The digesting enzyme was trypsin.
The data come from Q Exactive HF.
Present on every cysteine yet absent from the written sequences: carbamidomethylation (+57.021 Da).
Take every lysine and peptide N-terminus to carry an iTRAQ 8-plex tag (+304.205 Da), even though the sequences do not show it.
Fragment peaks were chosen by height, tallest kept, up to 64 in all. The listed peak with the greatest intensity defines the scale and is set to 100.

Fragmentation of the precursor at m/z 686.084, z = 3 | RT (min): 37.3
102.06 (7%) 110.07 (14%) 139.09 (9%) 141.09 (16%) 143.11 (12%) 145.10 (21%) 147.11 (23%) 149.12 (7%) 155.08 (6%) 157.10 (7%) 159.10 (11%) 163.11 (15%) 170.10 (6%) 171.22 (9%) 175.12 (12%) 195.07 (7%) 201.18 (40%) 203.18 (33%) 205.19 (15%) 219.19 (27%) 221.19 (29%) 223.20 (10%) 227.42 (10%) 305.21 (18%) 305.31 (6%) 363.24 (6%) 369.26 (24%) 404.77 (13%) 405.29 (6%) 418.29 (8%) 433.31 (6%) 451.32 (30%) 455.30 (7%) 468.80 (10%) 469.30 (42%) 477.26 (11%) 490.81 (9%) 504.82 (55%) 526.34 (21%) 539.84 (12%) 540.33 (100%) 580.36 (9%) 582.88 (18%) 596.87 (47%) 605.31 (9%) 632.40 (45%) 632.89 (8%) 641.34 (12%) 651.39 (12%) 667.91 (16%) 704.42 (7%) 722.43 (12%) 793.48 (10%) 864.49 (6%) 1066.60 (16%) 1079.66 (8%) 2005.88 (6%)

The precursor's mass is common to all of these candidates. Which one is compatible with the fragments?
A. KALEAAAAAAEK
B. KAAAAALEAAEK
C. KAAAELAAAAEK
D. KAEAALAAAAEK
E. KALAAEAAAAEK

KAEAALAAAAEK, choice D.

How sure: 0.99
Fragment assignments: 102.06 is Imm-E | 305.21 is intact tag | 369.26 is b1++ | 404.77 is b2++ | 433.31 is y1-H2O | 451.32 is y1 | 469.30 is b3++ | 504.82 is b4++ | 540.33 is b5++ | 580.36 is y2 | 596.87 is b6++ | 632.40 is b7++ | 651.39 is y3 | 667.91 is b8++ | 704.42 is y4-H2O | 722.43 is y4 | 793.48 is y5 | 864.49 is y6 | 1079.66 is b5